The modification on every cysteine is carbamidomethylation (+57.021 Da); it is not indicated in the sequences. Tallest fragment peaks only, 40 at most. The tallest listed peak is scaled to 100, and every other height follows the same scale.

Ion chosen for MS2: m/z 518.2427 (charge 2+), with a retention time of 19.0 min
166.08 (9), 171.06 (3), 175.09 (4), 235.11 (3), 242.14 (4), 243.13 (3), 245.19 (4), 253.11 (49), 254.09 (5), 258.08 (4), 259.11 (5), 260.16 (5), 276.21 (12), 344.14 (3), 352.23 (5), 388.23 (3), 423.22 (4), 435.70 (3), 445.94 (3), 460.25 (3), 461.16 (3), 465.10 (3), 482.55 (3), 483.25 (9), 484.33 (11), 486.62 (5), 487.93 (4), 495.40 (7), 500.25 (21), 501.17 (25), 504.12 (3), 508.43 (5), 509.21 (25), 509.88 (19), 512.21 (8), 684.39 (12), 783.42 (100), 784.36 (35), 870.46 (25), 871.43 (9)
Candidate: RPETEAVSM(+15.99)
ID confidence: near certain, 99%
Alternative assignments: n/a
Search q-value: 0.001
Species: Escherichia coli
Termini: one end was not made by the enzyme
Stretches of unproven order: R1-T4
Assignments: 166.08 = y1 | 235.11 = y2-H2O | 253.11 = y2 | 352.23 = y3 | 423.22 = y4 | 484.33 = b4 | 509.21 = prec-H2O^2 | 684.39 = b6 | 783.42 = b7 | 784.36 = b7 iso1 | 870.46 = b8 | 871.43 = b8 iso1

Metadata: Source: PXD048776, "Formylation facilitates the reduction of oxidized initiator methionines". Taxonomy: Escherichia coli. Sample conditions: method: C18 nanoLC, Orbitrap Fusion Lumos, positive mode, DDA CID. The digesting enzyme was trypsin. Ions fragmented via CID. MS2 resolution: low (0.5 m/z tolerance).